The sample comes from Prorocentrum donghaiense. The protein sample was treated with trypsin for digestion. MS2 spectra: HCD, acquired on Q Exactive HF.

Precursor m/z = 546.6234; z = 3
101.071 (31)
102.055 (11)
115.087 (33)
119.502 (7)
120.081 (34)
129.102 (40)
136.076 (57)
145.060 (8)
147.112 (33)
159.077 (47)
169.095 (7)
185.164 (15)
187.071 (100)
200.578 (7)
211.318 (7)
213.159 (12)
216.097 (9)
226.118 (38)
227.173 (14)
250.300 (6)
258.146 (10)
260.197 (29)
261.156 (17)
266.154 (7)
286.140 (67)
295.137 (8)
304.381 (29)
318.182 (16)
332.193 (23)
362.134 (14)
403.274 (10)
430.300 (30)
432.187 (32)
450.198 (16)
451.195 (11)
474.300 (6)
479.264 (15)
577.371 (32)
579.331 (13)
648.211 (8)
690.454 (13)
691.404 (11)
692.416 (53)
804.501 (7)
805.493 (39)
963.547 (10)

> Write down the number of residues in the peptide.
It has 15 residues.

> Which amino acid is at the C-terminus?
The residue is lysine (K).

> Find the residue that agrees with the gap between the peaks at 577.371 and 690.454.
The peaks are 113.083 apart, matching leucine or isoleucine (L/I) with residue mass 113.084.

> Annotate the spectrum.
147.112: y1 +K, 260.197: y2 +L, 430.300: y4 +GI, 577.371: y5 +F, 690.454: y6 +I, 963.547: y9 +SGE, 216.097: b2 +QS, 450.198: b4 +YA, 129.102: y1-H2O, 362.134: b3-NH3, 432.187: b4-H2O, 101.071: a1, 318.182: internal IFG, 102.055: immonium E, 120.081: immonium F, 136.076: immonium Y

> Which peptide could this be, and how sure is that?
QSYAPQSGEIFGILK
How sure: 99%
Another precursor seems to contribute: DAVLLVFANK (2+, m/z 545.32): 187.071: b2, 261.156: y2, 286.140: b3, 332.193: y3, 479.264: y4, 804.501: y7